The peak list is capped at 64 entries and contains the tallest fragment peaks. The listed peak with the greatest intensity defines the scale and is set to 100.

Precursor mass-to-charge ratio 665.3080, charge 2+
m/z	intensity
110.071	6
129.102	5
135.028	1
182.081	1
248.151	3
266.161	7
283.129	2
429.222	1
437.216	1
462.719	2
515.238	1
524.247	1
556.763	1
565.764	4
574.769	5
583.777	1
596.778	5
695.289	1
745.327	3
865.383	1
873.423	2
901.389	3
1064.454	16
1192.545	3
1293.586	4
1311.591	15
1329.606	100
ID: HKYNSDKSSTY
Confidence: 99%
PTMs: none
Calculated monoisotopic mass: 1328.5997 Da
Precursor mass error: +1.3 ppm
Matched intensity: 84%
Bonds covered: 7 of 10
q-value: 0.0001
Protein match: Cathepsin D (CTSD, P07339)
Position in protein: 121-131
Neutral mass: 1328.601 Da
What each peak is:
  110.071 imm H
  182.081 y1
  248.151 b2-H2O
  266.161 b2
  283.129 y2
  429.222 b3
  437.216 b7 2+
  515.238 b9-H2O 2+
  524.247 b9 2+
  565.764 b10-H2O 2+
  574.769 b10 2+
  596.778 y10 2+
  745.327 b6
  873.423 b7
  901.389 y8
  1064.454 y9
  1192.545 y10
  1329.606 prec

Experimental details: The specimen is from Homo sapiens. The sample: material: primary tumor tissue (colon); clinical group: colorectal adenocarcinoma; extract: HLA class I peptides (W6/32 immunoprecipitation). Enzyme: none (no digestion step). MS used: Orbitrap Ascend.